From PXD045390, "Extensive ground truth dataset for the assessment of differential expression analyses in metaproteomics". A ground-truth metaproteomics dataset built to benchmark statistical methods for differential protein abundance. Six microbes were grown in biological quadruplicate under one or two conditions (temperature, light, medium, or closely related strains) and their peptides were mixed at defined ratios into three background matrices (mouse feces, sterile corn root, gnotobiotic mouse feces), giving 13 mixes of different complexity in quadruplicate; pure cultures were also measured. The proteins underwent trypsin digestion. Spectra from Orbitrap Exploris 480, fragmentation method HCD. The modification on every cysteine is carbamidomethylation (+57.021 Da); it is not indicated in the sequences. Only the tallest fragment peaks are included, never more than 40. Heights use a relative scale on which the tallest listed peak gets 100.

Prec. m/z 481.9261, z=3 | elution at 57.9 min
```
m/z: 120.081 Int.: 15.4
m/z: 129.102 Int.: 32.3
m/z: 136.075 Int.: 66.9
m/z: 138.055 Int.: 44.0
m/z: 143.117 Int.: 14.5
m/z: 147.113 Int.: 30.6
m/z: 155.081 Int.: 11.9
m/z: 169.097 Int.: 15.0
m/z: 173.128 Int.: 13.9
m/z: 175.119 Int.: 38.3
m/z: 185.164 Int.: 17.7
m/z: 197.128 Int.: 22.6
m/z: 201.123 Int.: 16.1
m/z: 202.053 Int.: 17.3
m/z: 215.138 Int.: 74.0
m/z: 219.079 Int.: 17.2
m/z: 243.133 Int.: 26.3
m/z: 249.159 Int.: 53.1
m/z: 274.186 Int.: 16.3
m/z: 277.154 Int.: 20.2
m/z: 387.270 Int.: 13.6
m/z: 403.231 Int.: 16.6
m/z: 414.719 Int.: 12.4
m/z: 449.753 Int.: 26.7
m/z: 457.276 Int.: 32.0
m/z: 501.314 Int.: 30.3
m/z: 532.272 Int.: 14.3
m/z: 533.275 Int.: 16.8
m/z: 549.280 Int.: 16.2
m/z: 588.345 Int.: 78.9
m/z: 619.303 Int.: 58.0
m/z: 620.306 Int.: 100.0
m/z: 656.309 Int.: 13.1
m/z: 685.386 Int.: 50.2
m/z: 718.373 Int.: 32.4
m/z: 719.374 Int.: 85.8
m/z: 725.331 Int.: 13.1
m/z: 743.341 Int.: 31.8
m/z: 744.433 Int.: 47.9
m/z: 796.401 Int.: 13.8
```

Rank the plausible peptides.
GNNRVDSLSNIVR, almost certain, 99%

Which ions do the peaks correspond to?
- 175.119: y1
- 274.186: y2
- 387.270: y3
- 501.314: y4
- 588.345: y5
- 656.309: b6
- 743.341: b7
- 725.331: b7-H2O
Further peaks fit a co-eluting peptide: EIVSELDR (2+), giving b2 243.133, y3 403.231, y4 532.272, y5 619.303, y6 718.373